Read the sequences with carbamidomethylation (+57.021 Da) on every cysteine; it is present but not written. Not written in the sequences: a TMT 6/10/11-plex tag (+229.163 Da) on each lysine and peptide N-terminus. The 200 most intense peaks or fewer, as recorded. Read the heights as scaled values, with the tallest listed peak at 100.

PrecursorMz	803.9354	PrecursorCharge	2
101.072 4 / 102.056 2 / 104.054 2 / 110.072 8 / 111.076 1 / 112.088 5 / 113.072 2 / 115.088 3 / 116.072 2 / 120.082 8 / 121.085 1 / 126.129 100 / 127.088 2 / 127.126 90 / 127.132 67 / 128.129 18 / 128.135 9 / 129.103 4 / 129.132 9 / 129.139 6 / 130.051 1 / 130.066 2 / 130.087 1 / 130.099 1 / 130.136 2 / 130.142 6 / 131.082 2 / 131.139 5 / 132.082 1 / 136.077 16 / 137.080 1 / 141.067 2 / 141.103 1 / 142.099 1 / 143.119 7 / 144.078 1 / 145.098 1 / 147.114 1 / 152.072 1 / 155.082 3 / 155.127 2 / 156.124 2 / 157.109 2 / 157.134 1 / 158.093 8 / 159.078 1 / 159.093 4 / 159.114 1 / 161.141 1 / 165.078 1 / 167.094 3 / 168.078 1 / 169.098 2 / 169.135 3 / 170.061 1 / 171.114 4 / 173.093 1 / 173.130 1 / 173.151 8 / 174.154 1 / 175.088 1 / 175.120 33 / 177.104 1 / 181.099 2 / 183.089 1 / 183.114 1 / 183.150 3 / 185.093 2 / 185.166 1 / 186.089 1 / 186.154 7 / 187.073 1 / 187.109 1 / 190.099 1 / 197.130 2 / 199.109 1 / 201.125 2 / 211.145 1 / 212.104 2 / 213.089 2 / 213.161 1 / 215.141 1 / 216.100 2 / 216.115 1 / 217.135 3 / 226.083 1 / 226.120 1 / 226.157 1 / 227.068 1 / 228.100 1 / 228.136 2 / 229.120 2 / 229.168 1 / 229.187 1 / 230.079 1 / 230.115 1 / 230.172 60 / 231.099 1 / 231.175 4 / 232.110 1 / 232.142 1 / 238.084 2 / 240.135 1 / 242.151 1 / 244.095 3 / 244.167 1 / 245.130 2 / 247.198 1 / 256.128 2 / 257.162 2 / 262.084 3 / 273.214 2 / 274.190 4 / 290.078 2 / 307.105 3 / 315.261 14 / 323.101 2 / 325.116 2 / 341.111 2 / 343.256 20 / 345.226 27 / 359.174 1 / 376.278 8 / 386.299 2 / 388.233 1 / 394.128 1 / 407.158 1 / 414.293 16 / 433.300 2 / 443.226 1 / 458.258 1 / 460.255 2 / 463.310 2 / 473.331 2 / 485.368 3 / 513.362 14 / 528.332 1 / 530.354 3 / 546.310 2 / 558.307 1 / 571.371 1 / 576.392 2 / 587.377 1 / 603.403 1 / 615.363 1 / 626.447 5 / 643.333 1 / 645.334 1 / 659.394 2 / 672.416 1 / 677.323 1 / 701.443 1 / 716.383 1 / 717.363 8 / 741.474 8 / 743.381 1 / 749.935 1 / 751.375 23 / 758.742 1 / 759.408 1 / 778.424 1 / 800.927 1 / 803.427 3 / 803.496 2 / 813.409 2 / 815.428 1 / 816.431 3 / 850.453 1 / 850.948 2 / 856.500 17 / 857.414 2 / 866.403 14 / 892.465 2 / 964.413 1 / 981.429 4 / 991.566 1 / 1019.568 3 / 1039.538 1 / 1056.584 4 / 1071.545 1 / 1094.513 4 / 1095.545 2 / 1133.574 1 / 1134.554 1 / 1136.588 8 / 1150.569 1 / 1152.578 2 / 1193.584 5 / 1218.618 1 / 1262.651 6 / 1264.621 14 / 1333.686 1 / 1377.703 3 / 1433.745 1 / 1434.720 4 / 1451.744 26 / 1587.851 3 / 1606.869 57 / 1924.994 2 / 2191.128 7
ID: IAVLDDYQDAVR (0.99)
Formula: C68[13C]4H116N17[15N]O23
Share of listed intensity explained: 71%
Bond coverage: 11 of 11
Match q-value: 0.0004
Species: Cupriavidus necator
Measured neutral mass: 1605.856 Da
Order taken from the database: none
Ions assigned: y1 175.120 | y2 274.190 | y3 345.226 | y4 460.255 | y6 751.375 | y7 866.403 | y8 981.429 | y9 1094.513 | y10 1193.584 | y11 1264.621 | b1 343.256 | b2 414.293 | b3 513.362 | b4 626.447 | b5 741.474 | b6 856.500 | b7 1019.568 | b9 1262.651 | b10 1333.686 | y1-H2O 157.109 | y1-NH3 158.093 | y2-NH3 257.162 | y4-NH3 443.226 | y8-NH3 964.413 | a1 315.261 | a2 386.299 | a3 485.368 | a7 991.566 | p 1606.869 | internal-AV-CO 143.119 | internal-DA-CO 159.078 | internal-AV 171.114 | internal-VL-CO 185.166 | internal-DA 187.073 | internal-LD-CO 201.125 | internal-VL 213.161 | internal-QD-CO 216.100 | internal-LD 229.120 | internal-QD 244.095 | internal-DDY 394.128 | internal-DYQ 407.158 | imm Q 101.072 | imm R-NH3 112.088 | imm Y 136.077 | cleaved tag 230.172 | tag reporter 126.129 | tag reporter 127.126 | tag reporter 127.132 | tag reporter 128.129 | tag reporter 128.135 | tag reporter 129.132 | tag reporter 129.139 | tag reporter 130.136 | tag reporter 130.142 | tag reporter 131.139 | imm Y isotope 137.080 | cleaved tag isotope 231.175

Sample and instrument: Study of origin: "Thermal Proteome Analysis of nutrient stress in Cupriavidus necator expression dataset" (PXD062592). The sample comes from Cupriavidus necator H16. Recorded for this sample: strain: H16; material: cells. Digestion was done with trypsin. Instrument | Q Exactive. The peak lists were processed by MaxQuant, which moves fragments of known charge to their 1+ m/z.